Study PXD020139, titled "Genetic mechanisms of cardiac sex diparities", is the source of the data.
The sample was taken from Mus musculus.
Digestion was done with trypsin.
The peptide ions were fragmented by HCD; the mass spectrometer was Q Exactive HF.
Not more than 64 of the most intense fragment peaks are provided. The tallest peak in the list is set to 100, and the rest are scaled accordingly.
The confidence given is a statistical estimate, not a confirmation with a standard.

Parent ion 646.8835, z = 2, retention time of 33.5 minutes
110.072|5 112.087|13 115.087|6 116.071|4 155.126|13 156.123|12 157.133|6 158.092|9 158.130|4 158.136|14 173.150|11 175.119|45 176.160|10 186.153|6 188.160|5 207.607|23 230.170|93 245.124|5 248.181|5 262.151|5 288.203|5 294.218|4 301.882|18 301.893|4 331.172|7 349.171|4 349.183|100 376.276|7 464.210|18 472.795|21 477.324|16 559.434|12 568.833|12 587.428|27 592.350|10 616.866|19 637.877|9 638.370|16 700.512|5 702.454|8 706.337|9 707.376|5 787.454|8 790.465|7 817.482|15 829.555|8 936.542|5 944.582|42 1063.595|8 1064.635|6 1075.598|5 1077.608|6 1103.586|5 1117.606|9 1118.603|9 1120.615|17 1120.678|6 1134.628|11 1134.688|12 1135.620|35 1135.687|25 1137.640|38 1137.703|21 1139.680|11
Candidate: [+229.1629]-K[+229.1629]LEDSSR
Confidence: very high
Other possibilities: -
PTMs: a TMT 6/10/11-plex tag on the N-terminus and a TMT 6/10/11-plex tag on K1; Elemental formula: C49[13C]8H99N13[15N]2O18; Calculated mass: 1291.7502 Da; Bond coverage: 6 of 6; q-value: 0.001; Protein's organism: Mus musculus; Neutral mass: 1291.752 Da; Stretches of unproven order: none
Assigned peaks: 112.09 imm. R-NH3, 158.09 y(1)-NH3, 175.12 y(1), 230.17 whole tag, 245.12 y(2)-NH3, 262.15 y(2), 331.17 y(3)-H2O, 349.18 y(3), 464.21 y(4), 472.80 b(4)(2+), 559.43 a(1), 587.43 b(1), 637.88 prec-H2O(2+), 638.37 prec-NH3(2+), 700.51 b(2), 706.34 y(6), 829.56 b(3), 944.58 b(4)